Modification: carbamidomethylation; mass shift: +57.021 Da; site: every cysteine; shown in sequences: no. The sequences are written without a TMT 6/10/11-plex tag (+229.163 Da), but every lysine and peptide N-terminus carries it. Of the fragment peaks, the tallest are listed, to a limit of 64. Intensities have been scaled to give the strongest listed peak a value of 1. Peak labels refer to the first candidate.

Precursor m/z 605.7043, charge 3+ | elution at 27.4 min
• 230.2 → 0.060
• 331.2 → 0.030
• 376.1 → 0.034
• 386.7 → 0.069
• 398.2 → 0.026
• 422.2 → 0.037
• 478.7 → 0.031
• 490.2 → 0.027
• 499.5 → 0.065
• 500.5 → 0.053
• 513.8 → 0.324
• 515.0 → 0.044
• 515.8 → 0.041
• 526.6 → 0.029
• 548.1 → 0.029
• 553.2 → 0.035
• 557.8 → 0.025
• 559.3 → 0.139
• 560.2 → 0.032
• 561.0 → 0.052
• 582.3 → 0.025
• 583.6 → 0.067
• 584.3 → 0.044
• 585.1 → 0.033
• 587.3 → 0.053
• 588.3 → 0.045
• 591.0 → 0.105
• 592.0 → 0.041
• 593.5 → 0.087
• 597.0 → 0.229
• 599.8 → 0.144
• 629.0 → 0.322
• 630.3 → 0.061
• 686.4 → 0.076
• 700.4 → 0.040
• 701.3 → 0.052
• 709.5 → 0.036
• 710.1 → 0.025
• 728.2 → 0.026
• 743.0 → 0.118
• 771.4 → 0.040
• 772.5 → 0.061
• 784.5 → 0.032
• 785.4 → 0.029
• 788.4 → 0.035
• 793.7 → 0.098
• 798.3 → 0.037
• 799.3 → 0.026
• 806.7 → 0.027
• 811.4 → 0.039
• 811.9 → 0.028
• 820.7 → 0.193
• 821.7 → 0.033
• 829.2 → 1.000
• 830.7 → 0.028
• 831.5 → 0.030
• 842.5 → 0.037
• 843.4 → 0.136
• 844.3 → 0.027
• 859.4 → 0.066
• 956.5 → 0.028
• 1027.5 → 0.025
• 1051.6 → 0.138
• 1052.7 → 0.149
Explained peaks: 331.2 (b1), 422.2 (b7^2), 557.8 (y9^2), 559.3 (b3), 560.2 (b3 isotope), 593.5 (y10^2), 599.8 (p-18^3), 629.0 (y11^2), 630.3 (b4), 686.4 (y12^2), 701.3 (b5), 743.0 (y13^2), 771.4 (y5-17), 772.5 (b6), 788.4 (y5), 820.7 (b13^2), 842.5 (y6-17), 843.4 (b7), 844.3 (b7 isotope), 859.4 (y6), 956.5 (b8), 1027.5 (b9)
Leading candidate: TLDAAAALAAANKR, probability 99%
PTMs: only the fixed ones
Formula: C73[13C]8H141N21[15N]2O23
Theoretical neutral mass: 1814.0780 Da
Matched intensity: 34%
Source protein: Glycine--tRNA ligase beta subunit (glyS, P00961)

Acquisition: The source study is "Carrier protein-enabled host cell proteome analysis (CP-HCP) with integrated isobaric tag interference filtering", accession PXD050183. Source species: Escherichia coli. DH5-alpha E. coli grown in LB, lysed, trypsin-digested, TMT-labelled and multiplexed with varying carrier proteome and BSA; analysed on Orbitrap Fusion by data-dependent MS2 or SPS-MS3 with real-time search. Sample conditions: strain: DH5-alpha; material: cell lysate digest; medium: LB broth. The proteins had been digested by trypsin. Fragmentation: CID; instrument: Orbitrap Fusion. Fragment m/z values are accurate only to about 0.5.